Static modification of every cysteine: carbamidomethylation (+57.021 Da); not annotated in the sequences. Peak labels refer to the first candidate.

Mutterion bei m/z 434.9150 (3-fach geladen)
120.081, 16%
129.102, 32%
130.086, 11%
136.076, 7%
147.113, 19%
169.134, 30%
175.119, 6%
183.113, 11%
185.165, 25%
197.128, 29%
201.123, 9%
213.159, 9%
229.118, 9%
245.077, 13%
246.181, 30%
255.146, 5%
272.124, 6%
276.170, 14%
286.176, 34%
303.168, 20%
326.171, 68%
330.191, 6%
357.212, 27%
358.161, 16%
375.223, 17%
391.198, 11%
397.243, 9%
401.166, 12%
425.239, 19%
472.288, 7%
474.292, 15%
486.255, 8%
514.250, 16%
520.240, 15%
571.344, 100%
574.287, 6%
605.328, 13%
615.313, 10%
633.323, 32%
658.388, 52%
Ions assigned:
| m/z | ion |
|---|---|
| 147.113 | y1 +K |
| 246.181 | y2 +V |
| 375.223 | y3 +E |
| 474.292 | y4 +V |
| 571.344 | y5 +P |
| 286.176 | y5++ |
| 276.170 | b2 +FK |
| 391.198 | b3 +D |
| 520.240 | b4 +E |
| 633.323 | b5 +I |
| 129.102 | y1-H2O |
| 130.086 | y1-NH3 |
| 357.212 | y3-H2O |
| 615.313 | b5-H2O |
| 605.328 | a5 |
| 169.134 | internal-VP-CO |
| 185.165 | internal-IV-CO |
| 197.128 | internal-VP |
| 201.123 | internal-VE-CO |
| 213.159 | internal-IV |
| 229.118 | internal-VE |
| 245.077 | internal-DE |
| 326.171 | internal-PVE |
| 358.161 | internal-DEI |
| 425.239 | internal-VPVE |
| 486.255 | internal-KDEI |
| 120.081 | immonium F |
Peptide call: FKDEIVPVEVK (firm, 99%)
PTMs: none; Chemical formula: C61H99N13O18; Monoisotopic mass: 1301.7231 Da; Precursor mass error: +0.1 ppm; Intensity explained: 79%; Bond coverage: 9 of 10; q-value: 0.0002; Observed mass: 1301.723 Da

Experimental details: Conditions of this sample: organism: human gut microbiota; material: fecal microbes (stool). The protein sample was treated with trypsin for digestion. The mass spectrometer used was Orbitrap Fusion, with HCD as the fragmentation method.